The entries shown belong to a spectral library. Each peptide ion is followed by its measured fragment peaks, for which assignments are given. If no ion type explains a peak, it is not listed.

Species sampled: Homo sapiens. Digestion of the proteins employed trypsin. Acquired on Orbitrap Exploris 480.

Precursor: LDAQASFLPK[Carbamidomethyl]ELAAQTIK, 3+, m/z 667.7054
m_z 120.081 i 0.191 id Imm-F
m_z 147.113 i 0.127 id y1+
m_z 159.076 i 0.035 id internal AS
m_z 201.123 i 0.234 id a2+
m_z 207.113 i 0.046 id internal SF-CO
m_z 229.119 i 0.410 id b2+
m_z 235.108 i 0.067 id internal SF
m_z 260.195 i 0.044 id y2+
m_z 271.141 i 0.041 id internal AQA
m_z 288.135 i 0.153 id internal ASF-H2O
m_z 300.158 i 0.102 id b3+
m_z 306.145 i 0.075 id internal ASF
m_z 361.244 i 0.056 id y3+
m_z 412.220 i 0.038 id internal PK[Carbamidomethyl]E
m_z 489.300 i 0.032 id y4+
m_z 525.305 i 0.033 id internal LPK[Carbamidomethyl]E
m_z 560.340 i 0.075 id y5+
m_z 569.335 i 0.041 id y10-H2O++
m_z 578.341 i 0.755 id y10++
m_z 596.343 i 0.049 id internal PK[Carbamidomethyl]ELA
m_z 631.376 i 0.105 id y6+
m_z 634.882 i 0.185 id y11++
m_z 708.417 i 0.055 id y12++
m_z 744.462 i 0.125 id y7+
m_z 751.933 i 0.152 id y13++
m_z 787.452 i 0.208 id y14++
m_z 842.470 i 0.093 id y15-H2O++
m_z 851.479 i 0.047 id y15++
m_z 873.503 i 0.163 id y8+
m_z 886.996 i 0.083 id y16++
m_z 936.004 i 0.041 id y17-NH3++
m_z 1058.622 i 0.062 id y9+
m_z 1137.659 i 0.058 id y10-H2O+
m_z 1155.673 i 1.000 id y10+
m_z 1268.756 i 0.143 id y11+
m_z 1415.819 i 0.062 id y12+
m_z 1502.868 i 0.052 id y13+
Estimated confidence: good, 90%